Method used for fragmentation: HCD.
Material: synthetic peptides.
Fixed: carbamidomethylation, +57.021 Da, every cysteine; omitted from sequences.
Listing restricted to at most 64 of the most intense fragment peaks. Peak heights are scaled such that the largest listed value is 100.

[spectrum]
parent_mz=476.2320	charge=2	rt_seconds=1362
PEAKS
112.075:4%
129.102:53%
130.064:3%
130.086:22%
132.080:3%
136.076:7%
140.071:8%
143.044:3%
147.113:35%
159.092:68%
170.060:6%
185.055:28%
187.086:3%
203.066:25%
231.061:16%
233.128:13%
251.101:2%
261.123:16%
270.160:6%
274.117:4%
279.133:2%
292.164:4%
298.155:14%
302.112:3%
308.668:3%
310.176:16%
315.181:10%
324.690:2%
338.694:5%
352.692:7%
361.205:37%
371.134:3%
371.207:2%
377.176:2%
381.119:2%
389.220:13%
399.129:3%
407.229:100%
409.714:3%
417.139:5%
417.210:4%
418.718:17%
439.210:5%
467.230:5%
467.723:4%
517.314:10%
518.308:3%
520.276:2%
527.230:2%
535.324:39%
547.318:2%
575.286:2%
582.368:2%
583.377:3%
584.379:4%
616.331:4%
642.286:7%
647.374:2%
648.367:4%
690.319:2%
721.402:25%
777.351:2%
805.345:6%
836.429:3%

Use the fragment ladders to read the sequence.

Precursor m/z = 476.2320, charge = 2+, neutral mass = 950.449 Da.

y ladder as read from the C-terminus, with water plus a proton (19.018) as the base:
y1 147.113: +128.095 = K
y2 310.176: +163.063 = Y
y3 407.229: +97.053 = P
y4 535.324: +128.095 = K
y5 721.402: +186.078 = W
y6 836.429: +115.027 = D
Beyond the last y ion, up to the whole peptide (MH+): 115.03 = D

The b-ion series, read from the N-terminus, with a start of 1.007 (one proton):
b2 231.061: +230.054 = perhaps D + D
b3 417.139: +186.078 = W
b5 642.286: +225.147 = tentatively K + P, order unknown
b6 805.345: +163.059 = Y
MH+ minus water minus the last b ion: 128.10 = K

Answer: the peptide is DDWKPYK, with calculated mass 950.450 Da.

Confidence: firm
Fragment matches: y1-H2O 129.102, y1-NH3 130.086, Y immonium 136.076, y1 147.113, W immonium 159.092, a2 203.066, b2 231.061, int PY-CO 233.128, int PY 261.123, int DW-CO 274.117, y2-H2O 292.164, int DW 302.112, y2 310.176, int WK 315.181, y5-NH3(2+) 352.692, y5(2+) 361.205, y3-H2O 389.220, b3-H2O 399.129, y3 407.229, y6-H2O(2+) 409.714, b3 417.139, y6(2+) 418.718, p-H2O(2+) 467.230, p-NH3(2+) 467.723, y4-H2O 517.314, y4 535.324, b5 642.286, y5 721.402, a6 777.351, b6 805.345, y6 836.429